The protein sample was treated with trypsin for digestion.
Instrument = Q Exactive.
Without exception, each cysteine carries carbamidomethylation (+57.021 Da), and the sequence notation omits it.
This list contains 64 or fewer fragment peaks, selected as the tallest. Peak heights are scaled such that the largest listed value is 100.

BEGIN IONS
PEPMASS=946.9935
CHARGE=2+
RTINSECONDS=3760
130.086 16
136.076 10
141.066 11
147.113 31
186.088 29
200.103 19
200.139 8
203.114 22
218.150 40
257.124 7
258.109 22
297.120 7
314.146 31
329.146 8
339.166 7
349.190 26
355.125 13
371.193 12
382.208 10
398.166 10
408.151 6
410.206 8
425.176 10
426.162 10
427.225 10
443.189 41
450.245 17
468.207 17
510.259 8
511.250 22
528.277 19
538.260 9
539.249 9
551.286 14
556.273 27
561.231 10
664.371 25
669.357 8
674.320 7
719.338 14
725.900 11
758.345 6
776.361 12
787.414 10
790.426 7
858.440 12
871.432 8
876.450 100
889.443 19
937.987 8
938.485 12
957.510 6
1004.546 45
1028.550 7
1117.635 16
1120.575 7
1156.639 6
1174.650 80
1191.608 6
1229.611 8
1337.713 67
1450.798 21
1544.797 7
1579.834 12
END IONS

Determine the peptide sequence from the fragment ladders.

The 2+ precursor ion, m/z 946.9935, has neutral mass 1891.972 Da.

The y ladder begins at 19.018 (water plus a proton) and is read from the C-terminus:
y1 147.113: +128.095 = K
y2 218.150: +71.037 = A
y3 349.190: +131.040 = M
y5 551.286: +202.096 = a gap that fits A + M, or T + T (order open)
y6 664.371: +113.085 = L/I
y8 876.450: +212.079 = a gap that fits D + P (order open)
y9 1004.546: +128.096 = K
y10 1117.635: +113.089 = L/I
y11 1174.650: +57.015 = G
y12 1337.713: +163.063 = Y
y13 1450.798: +113.085 = L/I
y14 1579.834: +129.036 = E
Difference between MH+ and the last y ion: 313.15 = a stretch of undetermined residues

b ions in order from the N-terminus, measured from a proton (1.007):
b(n) 186.088: +185.081 = a gap that fits A + N, or G + Q (order open)
b(n) 314.146: +128.058 = Q
b(n) 443.189: +129.043 = E
b(n) 556.273: +113.084 = L/I
b(n) 719.338: +163.065 = Y
b(n) 776.361: +57.023 = G
b(n) 889.443: +113.082 = L/I
b(n) 1229.611: +340.168 = a stretch of undetermined residues
b(n) 1544.797: +315.186 = a stretch of undetermined residues
Whole peptide (MH+, less water) minus the last b ion: 330.17 = a stretch of undetermined residues

Sequence with mass gaps: (185.081 Da)QELYGLK(212.079 Da)L(202.096 Da)MAK. Mass does not tell L from I, so L stands for either.

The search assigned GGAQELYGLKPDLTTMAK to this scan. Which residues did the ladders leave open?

185.081 = GGA (calculated 185.080)
212.079 = PD (calculated 212.080)
202.096 = TT (calculated 202.095)
Total: 1891.971 Da calculated, 1891.972 Da from the precursor.

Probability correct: 0.99
Peak identities: 147.113 -> y1, 218.150 -> y2, 349.190 -> y3, 551.286 -> y5, 664.371 -> y6, 876.450 -> y8, 1004.546 -> y9, 1117.635 -> y10, 1174.650 -> y11, 1337.713 -> y12, 669.357 -> y12++, 1450.798 -> y13, 725.900 -> y13++, 1579.834 -> y14, 790.426 -> y14++, 186.088 -> b3, 314.146 -> b4, 443.189 -> b5, 556.273 -> b6, 719.338 -> b7, 776.361 -> b8, 889.443 -> b9, 1229.611 -> b12, 1544.797 -> b15, 130.086 -> y1-NH3, 200.139 -> y2-H2O, 858.440 -> y8-H2O, 1156.639 -> y11-H2O, 297.120 -> b4-NH3, 425.176 -> b5-H2O, 426.162 -> b5-NH3, 538.260 -> b6-H2O, 539.249 -> b6-NH3, 758.345 -> b8-H2O, 871.432 -> b9-H2O, 528.277 -> a6, 937.987 -> p-H2O++, 938.485 -> p-NH3++, 200.103 -> int AQ, 257.124 -> int GAQ, 258.109 -> int QE, 329.146 -> int AQE, 371.193 -> int QEL, 136.076 -> immonium Y